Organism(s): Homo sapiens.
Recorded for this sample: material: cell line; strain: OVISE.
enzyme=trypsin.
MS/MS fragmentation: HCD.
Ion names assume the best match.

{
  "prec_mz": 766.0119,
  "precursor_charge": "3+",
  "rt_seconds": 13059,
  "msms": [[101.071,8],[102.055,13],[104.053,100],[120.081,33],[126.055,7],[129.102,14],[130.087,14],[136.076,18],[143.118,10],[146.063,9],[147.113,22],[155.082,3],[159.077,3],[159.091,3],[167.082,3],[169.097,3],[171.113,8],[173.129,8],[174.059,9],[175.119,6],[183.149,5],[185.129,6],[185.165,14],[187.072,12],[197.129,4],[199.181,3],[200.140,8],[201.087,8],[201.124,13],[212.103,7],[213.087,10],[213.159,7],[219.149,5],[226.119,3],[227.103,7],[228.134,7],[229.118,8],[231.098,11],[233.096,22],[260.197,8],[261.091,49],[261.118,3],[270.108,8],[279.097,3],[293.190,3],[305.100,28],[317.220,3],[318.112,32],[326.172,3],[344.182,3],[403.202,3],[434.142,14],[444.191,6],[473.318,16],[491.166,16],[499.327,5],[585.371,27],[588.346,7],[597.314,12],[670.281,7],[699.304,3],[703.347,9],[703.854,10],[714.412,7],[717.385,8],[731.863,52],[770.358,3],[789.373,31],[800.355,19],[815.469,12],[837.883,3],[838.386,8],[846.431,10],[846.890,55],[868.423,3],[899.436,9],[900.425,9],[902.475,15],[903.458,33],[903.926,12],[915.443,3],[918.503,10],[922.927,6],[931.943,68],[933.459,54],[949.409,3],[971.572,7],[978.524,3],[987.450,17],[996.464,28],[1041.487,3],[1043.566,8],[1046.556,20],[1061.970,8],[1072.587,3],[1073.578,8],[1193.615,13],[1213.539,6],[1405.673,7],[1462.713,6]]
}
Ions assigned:
104.053	imm. M
931.943	y17^2
846.890	y15^2
933.459	y8
731.863	y13^2
261.091	int ME
120.081	imm. F
318.112	int MEG
789.373	y14^2
305.100	b2
996.464	y18^2
147.113	y1
233.096	int ME-CO
1046.556	y9
987.450	y18-H2O^2
473.318	y4
491.166	b4
129.102	y1-H2O
130.087	y1-NH3
434.142	b3
102.055	imm. E
1193.615	y10
201.124	int LS
597.314	y10^2
187.072	int EG
703.854	y12^2 isotope
143.118	int GL-CO
213.087	int PD
846.431	y7
703.347	y12^2
146.063	a1
174.059	b1
171.113	int GL
260.197	y2
838.386	y15-NH3^2
270.108	int DGP
173.129	int LS-CO
717.385	y6
1061.970	y19^2
229.118	int LD
588.346	y5
922.927	y17-H2O^2
1462.713	y13
837.883	y15-H2O^2
155.082	int GP
915.443	y8-H2O
317.220	y3
159.077	int EG-CO
Rank 1: [Acetyl]-MMEGLDDGPDFLSEEDRGLK (confidence 0.99)
Formula: C96H150N24O37S2
Bond coverage: 18 of 19
Taxon: Homo sapiens
Observed mass: 2295.014 Da
Stretches of unproven order: P9-D10